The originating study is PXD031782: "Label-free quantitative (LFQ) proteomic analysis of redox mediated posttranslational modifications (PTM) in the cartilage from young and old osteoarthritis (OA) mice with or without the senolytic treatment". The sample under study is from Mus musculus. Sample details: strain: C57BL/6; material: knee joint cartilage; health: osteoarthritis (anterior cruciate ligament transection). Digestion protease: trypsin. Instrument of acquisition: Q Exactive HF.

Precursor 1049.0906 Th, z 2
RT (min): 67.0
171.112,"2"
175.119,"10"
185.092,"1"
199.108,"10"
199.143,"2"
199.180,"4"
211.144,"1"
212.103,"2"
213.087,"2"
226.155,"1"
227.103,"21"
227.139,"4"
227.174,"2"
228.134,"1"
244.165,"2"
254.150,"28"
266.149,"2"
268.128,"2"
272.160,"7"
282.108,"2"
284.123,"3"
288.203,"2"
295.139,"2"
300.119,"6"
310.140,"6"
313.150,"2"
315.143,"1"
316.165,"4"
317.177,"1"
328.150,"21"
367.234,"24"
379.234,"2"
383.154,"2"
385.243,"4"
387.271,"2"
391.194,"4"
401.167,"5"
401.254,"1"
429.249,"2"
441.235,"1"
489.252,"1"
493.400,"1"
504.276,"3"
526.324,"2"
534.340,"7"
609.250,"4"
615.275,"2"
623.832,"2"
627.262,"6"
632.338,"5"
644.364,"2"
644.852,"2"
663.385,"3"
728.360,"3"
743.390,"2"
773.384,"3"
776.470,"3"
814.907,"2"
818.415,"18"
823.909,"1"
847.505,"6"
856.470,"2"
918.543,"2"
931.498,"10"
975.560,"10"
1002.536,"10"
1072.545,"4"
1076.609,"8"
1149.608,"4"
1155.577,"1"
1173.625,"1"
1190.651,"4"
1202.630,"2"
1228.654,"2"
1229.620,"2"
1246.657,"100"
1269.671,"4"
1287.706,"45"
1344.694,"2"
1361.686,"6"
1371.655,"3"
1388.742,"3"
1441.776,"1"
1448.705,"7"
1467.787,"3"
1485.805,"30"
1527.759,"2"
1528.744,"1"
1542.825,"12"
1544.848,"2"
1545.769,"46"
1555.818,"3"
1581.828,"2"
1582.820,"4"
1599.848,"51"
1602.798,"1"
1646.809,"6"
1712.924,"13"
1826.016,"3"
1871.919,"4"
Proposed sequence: (cam)-LTLLGGPTPNTGAALEFVLR
Reliability: high, 90%
Formula: C95H157N25O28; Monoisotopic mass: 2096.1630 Da; Explained intensity: 45%; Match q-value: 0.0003; Protein match: Collagen alpha-3(VI) chain (Col6a3, E9PWQ3); Position in protein: 1095-1114; Taxon: Mus musculus; Residues the ladder does not order: none
Ions assigned: {"175.12": "y1", "288.20": "y2", "387.27": "y3", "534.34": "y4", "663.39": "y5", "776.47": "y6", "847.51": "y7", "918.54": "y8", "975.56": "y9", "1076.61": "y10", "1190.65": "y11", "1287.71": "y12", "1388.74": "y13", "1485.81": "y14", "1542.83": "y15", "1599.85": "y16", "1712.92": "y17", "1826.02": "y18", "171.11": "b1", "272.16": "b2", "385.24": "b3", "1173.63": "y11-NH3", "1467.79": "y14-H2O", "1581.83": "y16-H2O", "1582.82": "y16-NH3", "254.15": "b2-H2O", "367.23": "b3-H2O", "244.17": "a2", "199.11": "internal PT", "199.18": "internal LL-CO", "212.10": "internal PN", "227.17": "internal LL", "228.13": "internal LGG", "295.14": "internal TPN-H2O", "313.15": "internal TPN"}